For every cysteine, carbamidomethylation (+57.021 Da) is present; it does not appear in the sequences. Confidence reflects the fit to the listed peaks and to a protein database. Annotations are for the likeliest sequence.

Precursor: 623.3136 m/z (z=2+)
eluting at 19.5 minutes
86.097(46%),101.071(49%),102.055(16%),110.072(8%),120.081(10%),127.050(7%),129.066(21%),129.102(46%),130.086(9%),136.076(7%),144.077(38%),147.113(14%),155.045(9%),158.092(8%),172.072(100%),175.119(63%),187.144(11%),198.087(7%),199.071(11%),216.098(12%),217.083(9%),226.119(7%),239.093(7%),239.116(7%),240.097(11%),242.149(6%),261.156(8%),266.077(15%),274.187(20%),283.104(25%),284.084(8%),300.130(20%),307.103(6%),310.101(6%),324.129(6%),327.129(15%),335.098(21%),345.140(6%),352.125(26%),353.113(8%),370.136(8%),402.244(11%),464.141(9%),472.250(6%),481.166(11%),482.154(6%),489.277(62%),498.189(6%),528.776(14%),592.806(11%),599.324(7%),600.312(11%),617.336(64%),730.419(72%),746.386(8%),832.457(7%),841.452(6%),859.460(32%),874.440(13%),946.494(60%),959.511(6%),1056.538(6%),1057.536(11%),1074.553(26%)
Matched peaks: {"immonium L/I": 86.097, "immonium Q": 101.071, "immonium E": 102.055, "a1": 144.077, "y1-17": 158.092, "b1": 172.072, "y1": 175.119, "internal QS-18": 198.087, "internal SE-18": 199.071, "internal QS": 216.098, "internal SE": 217.083, "internal LQ": 242.149, "y2": 274.187, "b2-17": 283.104, "b2": 300.130, "internal QSE-18": 327.129, "internal QSE": 345.140, "b3-17": 370.136, "y3": 402.244, "y4-17": 472.250, "y4": 489.277, "b4-18": 498.189, "y9-18(2+)": 528.776, "y5-18": 599.324, "y5-17": 600.312, "y5": 617.336, "y6": 730.419, "y7-18": 841.452, "y7": 859.460, "y8": 946.494, "y9-18": 1056.538, "y9": 1074.553}
Ranked matches:
#1 (carb)-QQSELQSQVR [0.99]
Modifications: carbamylation on the N-terminus | Formula: C49H84N18O20 | Precursor error: +1.4 ppm | From protein: LIM and SH3 domain protein 1 (LASP1, Q14847) | Protein positions: 76-85 | Order not fixed by the main ion series: none

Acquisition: The sample material stems from Homo sapiens. Conditions of this sample: material: lung tissue; clinical group: lung squamous cell carcinoma tumor; method: label-free LC-MS/MS, Q Exactive, basic reversed-phase fractionation; fraction: bRPLC fraction 10. The protein sample was treated with trypsin for digestion. Method used for fragmentation: HCD.